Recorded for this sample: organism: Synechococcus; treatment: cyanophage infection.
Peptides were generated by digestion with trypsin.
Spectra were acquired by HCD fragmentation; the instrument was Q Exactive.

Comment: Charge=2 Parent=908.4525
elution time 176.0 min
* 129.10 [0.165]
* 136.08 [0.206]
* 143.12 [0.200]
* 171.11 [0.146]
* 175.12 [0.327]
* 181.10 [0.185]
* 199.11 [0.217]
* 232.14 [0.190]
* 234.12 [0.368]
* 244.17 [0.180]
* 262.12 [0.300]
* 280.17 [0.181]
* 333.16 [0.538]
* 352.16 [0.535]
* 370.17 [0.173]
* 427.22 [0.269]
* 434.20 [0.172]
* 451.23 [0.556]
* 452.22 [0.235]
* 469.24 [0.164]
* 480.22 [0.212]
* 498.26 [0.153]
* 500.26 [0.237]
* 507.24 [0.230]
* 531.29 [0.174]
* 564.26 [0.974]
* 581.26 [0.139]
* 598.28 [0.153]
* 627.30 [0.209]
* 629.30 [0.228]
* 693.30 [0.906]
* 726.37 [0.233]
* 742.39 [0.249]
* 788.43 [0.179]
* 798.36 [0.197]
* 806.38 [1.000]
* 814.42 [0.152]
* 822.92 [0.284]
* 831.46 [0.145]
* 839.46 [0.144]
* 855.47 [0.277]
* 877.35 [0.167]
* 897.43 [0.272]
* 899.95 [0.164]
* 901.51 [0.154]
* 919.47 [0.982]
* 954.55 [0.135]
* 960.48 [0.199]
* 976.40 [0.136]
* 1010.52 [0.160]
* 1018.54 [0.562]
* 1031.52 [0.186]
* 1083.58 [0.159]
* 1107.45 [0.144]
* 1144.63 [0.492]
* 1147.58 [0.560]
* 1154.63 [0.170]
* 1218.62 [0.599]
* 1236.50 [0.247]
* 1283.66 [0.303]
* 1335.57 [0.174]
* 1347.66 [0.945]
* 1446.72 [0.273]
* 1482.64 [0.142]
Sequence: GNPTVEAEVLLEGGAM(ox)GR
Assignment confidence: confident
Other contenders: nothing close
Precursor error: +4.0 ppm
Backbone bonds with an ion: 13 of 17
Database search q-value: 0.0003
Residues the ladder does not order: G1-N2, P3-T4, G14-M16
Ions assigned: internal PT-CO 171.11 | y1 175.12 | internal PT-H2O 181.10 | internal PT 199.11 | y2 232.14 | b4-H2O 352.16 | b4 370.17 | internal PTVE 427.22 | b5-H2O 451.23 | b5-NH3 452.22 | b5 469.24 | internal PTVEA 498.26 | y6-CH4SO 500.26 | y5 507.24 | y6 564.26 | b6-NH3 581.26 | b6 598.28 | internal PTVEAE 627.30 | y7-CH4SO 629.30 | y7 693.30 | y8-CH4SO 742.39 | b8 798.36 | y8 806.38 | y16^2+ 822.92 | y9-CH4SO 855.47 | b9 897.43 | y9 919.47 | b10 1010.52 | y10 1018.54 | y11-CH4SO 1083.58 | y11 1147.58 | y12 1218.62 | y13-CH4SO 1283.66 | y13 1347.66 | y14 1446.72